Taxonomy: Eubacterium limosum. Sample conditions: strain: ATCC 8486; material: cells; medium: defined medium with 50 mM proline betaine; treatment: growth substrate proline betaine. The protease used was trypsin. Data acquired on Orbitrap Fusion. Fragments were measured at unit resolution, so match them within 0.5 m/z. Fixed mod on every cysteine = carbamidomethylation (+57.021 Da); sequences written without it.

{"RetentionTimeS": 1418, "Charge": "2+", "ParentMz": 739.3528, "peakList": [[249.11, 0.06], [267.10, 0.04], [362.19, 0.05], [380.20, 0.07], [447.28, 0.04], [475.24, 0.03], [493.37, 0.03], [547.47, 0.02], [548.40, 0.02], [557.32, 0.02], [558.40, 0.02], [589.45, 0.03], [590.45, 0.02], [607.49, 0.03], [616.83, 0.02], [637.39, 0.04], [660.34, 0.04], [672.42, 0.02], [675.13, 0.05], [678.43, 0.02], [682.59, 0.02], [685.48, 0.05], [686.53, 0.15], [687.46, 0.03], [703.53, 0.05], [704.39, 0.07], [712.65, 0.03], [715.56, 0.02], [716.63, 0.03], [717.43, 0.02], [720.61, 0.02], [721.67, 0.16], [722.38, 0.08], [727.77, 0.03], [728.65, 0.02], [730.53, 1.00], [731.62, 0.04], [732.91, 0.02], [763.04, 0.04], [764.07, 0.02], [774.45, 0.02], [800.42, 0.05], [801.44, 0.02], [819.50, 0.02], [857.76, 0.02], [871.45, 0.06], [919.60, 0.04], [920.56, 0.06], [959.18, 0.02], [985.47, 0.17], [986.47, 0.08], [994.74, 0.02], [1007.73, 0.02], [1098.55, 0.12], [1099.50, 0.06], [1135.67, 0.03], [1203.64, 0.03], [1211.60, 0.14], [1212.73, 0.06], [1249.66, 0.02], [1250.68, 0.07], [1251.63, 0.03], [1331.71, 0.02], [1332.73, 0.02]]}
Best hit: EHLINAYTEEMK [99%]
Precursor error: -0.6 ppm; Bonds covered: 6 of 11; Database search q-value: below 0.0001; Observed mass: 1476.691 Da
Fragment ions: 730.53 -> precursor-H2O²⁺ | 985.47 -> y8 | 1211.60 -> y10 | 1098.55 -> y9 | 986.47 -> y8+i | 380.20 -> b3 | 1212.73 -> y10+i | 1099.50 -> y9+i | 249.11 -> b2-H2O | 871.45 -> y7 | 362.19 -> b3-H2O | 800.42 -> y6 | 637.39 -> y5 | 267.10 -> b2 | 660.34 -> b6-H2O | 475.24 -> b4-H2O | 607.49 -> b5 | 589.45 -> b5-H2O | 801.44 -> y6+i | 678.43 -> b6